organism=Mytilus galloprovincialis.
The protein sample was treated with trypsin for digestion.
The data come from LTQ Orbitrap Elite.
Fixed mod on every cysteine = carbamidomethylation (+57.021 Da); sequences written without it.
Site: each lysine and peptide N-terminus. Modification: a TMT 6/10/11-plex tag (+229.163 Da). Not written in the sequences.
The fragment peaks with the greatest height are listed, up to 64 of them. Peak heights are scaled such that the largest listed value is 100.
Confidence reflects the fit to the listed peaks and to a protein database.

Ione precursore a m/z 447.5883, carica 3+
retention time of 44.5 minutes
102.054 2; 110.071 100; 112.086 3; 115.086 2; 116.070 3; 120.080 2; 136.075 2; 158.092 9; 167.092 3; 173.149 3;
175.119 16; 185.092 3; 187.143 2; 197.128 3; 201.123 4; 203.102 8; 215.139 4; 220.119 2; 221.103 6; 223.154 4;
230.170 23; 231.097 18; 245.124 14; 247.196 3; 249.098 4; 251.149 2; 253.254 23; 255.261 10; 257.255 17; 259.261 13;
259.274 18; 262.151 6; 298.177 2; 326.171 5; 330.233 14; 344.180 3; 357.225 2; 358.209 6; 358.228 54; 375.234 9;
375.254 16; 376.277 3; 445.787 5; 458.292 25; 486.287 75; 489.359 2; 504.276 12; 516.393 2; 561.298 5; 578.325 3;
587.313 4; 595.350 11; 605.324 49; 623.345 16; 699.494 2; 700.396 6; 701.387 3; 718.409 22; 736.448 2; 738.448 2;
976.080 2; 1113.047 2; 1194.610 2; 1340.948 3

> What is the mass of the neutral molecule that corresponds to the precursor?
Result 1339.743 Da; calc: (m/z − 1.00728) × 3.

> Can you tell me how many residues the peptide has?
9 amino acid residues.

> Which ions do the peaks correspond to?
102.054 E immonium | 110.071 H immonium | 112.086 R-NH3 immonium | 158.092 y1-NH3 | 175.119 y1 | 187.143 int. LT-CO | 197.128 int. LT-H2O | 201.123 int. LS | 203.102 int. TE-CO | 215.139 int. LT | 223.154 int. HL-CO | 230.170 whole tag | 231.097 int. TE | 245.124 y2-NH3 | 251.149 int. HL | 262.151 y2 | 326.171 int. LTE-H2O | 330.233 a1 | 344.180 int. LTE | 357.225 y3-H2O | 358.209 y3-NH3 | 358.228 b1 | 375.234 y3 | 458.292 a2 | 486.287 b2 | 504.276 y4 | 587.313 y5-H2O | 595.350 a3 | 605.324 y5 | 623.345 b3 | 700.396 y6-H2O | 701.387 y6-NH3 | 718.409 y6

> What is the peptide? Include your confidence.
1. QQHLTELSR [high, 99%]

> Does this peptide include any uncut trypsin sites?
None present.